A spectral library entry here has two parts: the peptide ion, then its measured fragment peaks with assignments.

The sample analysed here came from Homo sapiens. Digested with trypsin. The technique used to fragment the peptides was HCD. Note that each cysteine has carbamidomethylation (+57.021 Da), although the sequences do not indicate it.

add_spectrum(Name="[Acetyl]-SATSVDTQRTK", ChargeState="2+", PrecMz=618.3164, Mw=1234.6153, data=[(102.056, 8, "a(1)"), (129.102, 21, "y(1)-H2O"), (130.086, 8, "y(1)-NH3"), (145.097, 15), (147.113, 20, "y(1)"), (161.093, 9), (171.076, 15), (183.076, 62, "b(2)-H2O"), (201.087, 19, "b(2)"), (204.134, 18), (226.118, 8), (256.129, 19), (263.105, 23), (274.140, 18, "a(3)"), (284.123, 31, "b(3)-H2O"), (302.134, 36, "b(3)"), (353.145, 43), (371.156, 62, "b(4)-H2O"), (389.167, 10, "b(4)"), (404.261, 9, "y(3)"), (424.233, 16, "y(7)++"), (467.751, 26, "y(8)++"), (470.225, 14, "b(5)-H2O"), (518.276, 43, "y(9)++"), (532.321, 16, "y(4)"), (544.782, 8, "y(10)-H2O++"), (553.791, 24, "y(10)++"), (600.306, 13), (609.282, 46), (633.370, 48, "y(5)"), (730.395, 10), (748.395, 100, "y(6)"), (847.465, 54, "y(7)"), (848.457, 10), (873.390, 14), (916.485, 8, "y(8)-H2O"), (934.493, 97, "y(8)"), (974.451, 8), (1035.546, 26, "y(9)"), (1138.486, 19)])
Confidence: very high

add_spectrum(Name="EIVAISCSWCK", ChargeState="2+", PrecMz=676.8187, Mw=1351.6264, data=[(101.071, 7), (102.055, 9, "a(1)"), (110.071, 7), (120.081, 18), (129.066, 6), (129.102, 19, "y(1)-H2O"), (130.086, 11, "y(1)-NH3"), (136.076, 13), (143.118, 9, "int. VA-CO"), (147.113, 23, "y(1)"), (157.133, 8, "int. AI-CO"), (159.112, 12), (171.112, 12, "int. VA"), (173.129, 13, "int. IS-CO"), (185.128, 7, "int. AI"), (197.129, 16), (201.123, 9, "int. IS"), (215.139, 100, "a(2)"), (215.160, 6), (225.123, 11, "b(2)-H2O"), (243.134, 56, "b(2)"), (296.196, 8), (307.143, 25, "y(2)"), (315.166, 6), (324.191, 36, "b(3)-H2O"), (341.219, 7), (342.201, 24, "b(3)"), (395.229, 18, "b(4)-H2O"), (413.238, 20, "b(4)"), (493.221, 17, "y(3)"), (580.252, 16, "y(4)"), (739.390, 6), (740.284, 21, "y(5)"), (803.398, 6), (804.402, 6), (827.315, 88, "y(6)"), (940.399, 46, "y(7)"), (1011.437, 53, "y(8)"), (1110.509, 40, "y(9)"), (1111.491, 9)])
Confidence: very high

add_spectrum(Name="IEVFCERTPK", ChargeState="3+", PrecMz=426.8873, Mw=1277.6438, data=[(101.071, 12), (102.055, 17, "Imm-E"), (110.072, 16), (113.071, 8), (114.055, 8), (120.081, 100, "Imm-F"), (129.102, 37, "y(1)-H2O"), (130.086, 20, "y(1)-NH3"), (133.043, 10, "Imm-C(cam)"), (147.113, 36, "y(1)"), (173.128, 31), (183.112, 18), (199.180, 23), (201.123, 57, "int. EV-CO"), (207.113, 19), (215.139, 68, "a(2)"), (219.149, 31), (229.118, 17, "int. EV"), (234.145, 9), (243.134, 26, "b(2)"), (244.165, 18, "y(2)"), (260.196, 10), (330.165, 16), (381.214, 9), (395.696, 16, "y(6)++"), (460.223, 8, "y(7)-H2O++"), (469.231, 84, "y(7)++"), (501.314, 13, "y(4)"), (502.298, 10), (518.765, 64, "y(8)++"), (574.281, 37, "y(9)-H2O++"), (575.828, 11), (583.287, 51, "y(9)++"), (625.282, 22), (630.359, 19, "y(5)"), (660.355, 14), (738.367, 17), (772.371, 9, "y(6)-H2O"), (790.385, 52, "y(6)"), (937.454, 48, "y(7)")])
Confidence: very high

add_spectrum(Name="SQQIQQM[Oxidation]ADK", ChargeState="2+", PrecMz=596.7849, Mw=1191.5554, data=[(101.071, 25, "Imm-Q"), (105.066, 58), (112.051, 22), (129.102, 22, "y(1)-H2O"), (130.086, 11, "y(1)-NH3"), (136.062, 30), (147.112, 19, "y(1)"), (152.057, 56), (181.061, 36), (197.127, 11), (199.072, 17, "b(2)-NH3"), (214.154, 10, "int. QI-CO"), (216.098, 100, "b(2)"), (240.097, 12), (242.151, 13, "int. QI"), (262.138, 13, "y(2)"), (287.007, 16), (300.063, 11), (327.129, 12, "b(3)-NH3"), (333.174, 16, "y(3)"), (344.156, 47, "b(3)"), (355.069, 20), (356.070, 23), (357.068, 51), (359.068, 13), (480.218, 24, "y(4)"), (565.270, 10), (591.245, 10, "y(5)-NH3"), (608.270, 24, "y(5)"), (655.304, 14), (672.334, 11, "y(6)-CH4SO"), (719.302, 20, "y(6)-NH3"), (736.332, 43, "y(6)"), (785.405, 18), (849.417, 43, "y(7)"), (896.440, 18), (913.479, 26, "y(8)-CH4SO"), (960.437, 21, "y(8)-NH3"), (977.473, 49, "y(8)"), (978.465, 24)])
Confidence: very high

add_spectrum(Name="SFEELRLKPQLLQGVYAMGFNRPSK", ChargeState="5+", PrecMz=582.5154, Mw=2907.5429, data=[(101.071, 7, "Imm-Q"), (104.053, 17, "Imm-M"), (120.081, 32, "Imm-F"), (127.087, 7), (129.102, 16, "y(1)-H2O"), (132.102, 7), (136.076, 73, "Imm-Y"), (147.113, 6, "y(1)"), (162.091, 8), (175.090, 6), (207.113, 100, "a(2)"), (226.118, 13, "int. PQ"), (235.107, 30, "b(2)"), (339.202, 8, "int. PQL"), (403.220, 15, "y(7)++"), (468.739, 29, "y(8)++"), (504.257, 25, "y(9)++"), (585.789, 34, "y(10)++"), (601.342, 11, "y(5)"), (663.832, 12, "y(12)++"), (665.115, 5), (665.361, 6), (669.368, 13), (669.618, 18), (669.867, 14), (671.378, 7, "b(11)++"), (703.410, 6), (706.387, 6), (706.636, 5), (719.345, 8, "y(13)-NH3++"), (748.411, 11, "y(6)"), (752.944, 9), (788.412, 6), (805.430, 46, "y(7)"), (811.952, 6, "b(14)-NH3++"), (820.460, 12, "b(14)++"), (869.995, 9, "b(15)++"), (875.462, 6, "b(7)"), (936.471, 22, "y(8)"), (1007.508, 10, "y(9)")])
Confidence: very high